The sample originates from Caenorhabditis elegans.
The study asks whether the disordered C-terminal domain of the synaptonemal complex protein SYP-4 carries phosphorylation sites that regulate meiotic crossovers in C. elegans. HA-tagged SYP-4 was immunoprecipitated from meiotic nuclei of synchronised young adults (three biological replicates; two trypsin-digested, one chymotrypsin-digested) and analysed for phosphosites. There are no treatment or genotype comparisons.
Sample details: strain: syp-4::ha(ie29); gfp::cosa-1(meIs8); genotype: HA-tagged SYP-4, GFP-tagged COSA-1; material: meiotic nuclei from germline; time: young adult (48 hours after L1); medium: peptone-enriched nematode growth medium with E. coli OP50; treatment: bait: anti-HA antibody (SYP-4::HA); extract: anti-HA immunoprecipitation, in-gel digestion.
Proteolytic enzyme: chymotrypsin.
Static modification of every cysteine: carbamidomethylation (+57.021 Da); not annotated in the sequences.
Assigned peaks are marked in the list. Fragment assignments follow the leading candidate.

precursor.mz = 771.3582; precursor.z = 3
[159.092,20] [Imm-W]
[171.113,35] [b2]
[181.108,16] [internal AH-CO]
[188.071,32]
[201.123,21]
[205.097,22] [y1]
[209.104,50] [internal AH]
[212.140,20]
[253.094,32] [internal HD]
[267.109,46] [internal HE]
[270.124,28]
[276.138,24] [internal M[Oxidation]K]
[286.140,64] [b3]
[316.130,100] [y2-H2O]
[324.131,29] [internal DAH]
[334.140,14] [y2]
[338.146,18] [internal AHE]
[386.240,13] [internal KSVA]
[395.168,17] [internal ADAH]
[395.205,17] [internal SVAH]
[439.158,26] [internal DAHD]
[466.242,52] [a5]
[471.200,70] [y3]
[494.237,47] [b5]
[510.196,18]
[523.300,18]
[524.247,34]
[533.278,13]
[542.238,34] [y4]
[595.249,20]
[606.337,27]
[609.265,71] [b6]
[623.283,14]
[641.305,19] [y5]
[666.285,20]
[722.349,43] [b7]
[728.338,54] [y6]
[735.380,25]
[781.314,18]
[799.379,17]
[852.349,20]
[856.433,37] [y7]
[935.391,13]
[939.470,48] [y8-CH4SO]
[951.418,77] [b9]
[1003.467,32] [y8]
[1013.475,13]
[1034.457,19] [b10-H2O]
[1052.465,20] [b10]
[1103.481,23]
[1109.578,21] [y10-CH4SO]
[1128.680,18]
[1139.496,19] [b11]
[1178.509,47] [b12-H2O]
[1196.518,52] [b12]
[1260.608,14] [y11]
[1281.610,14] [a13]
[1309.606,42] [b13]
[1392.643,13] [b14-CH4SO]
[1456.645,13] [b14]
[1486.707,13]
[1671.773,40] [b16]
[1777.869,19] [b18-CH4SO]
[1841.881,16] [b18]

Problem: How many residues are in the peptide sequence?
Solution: 21 amino acid residues.

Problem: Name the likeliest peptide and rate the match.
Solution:
#1 VADAHDLNDTSGIM[Oxidation]KSVAHEW (very strong, 99%)

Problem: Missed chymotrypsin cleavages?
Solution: missed=1; after L7.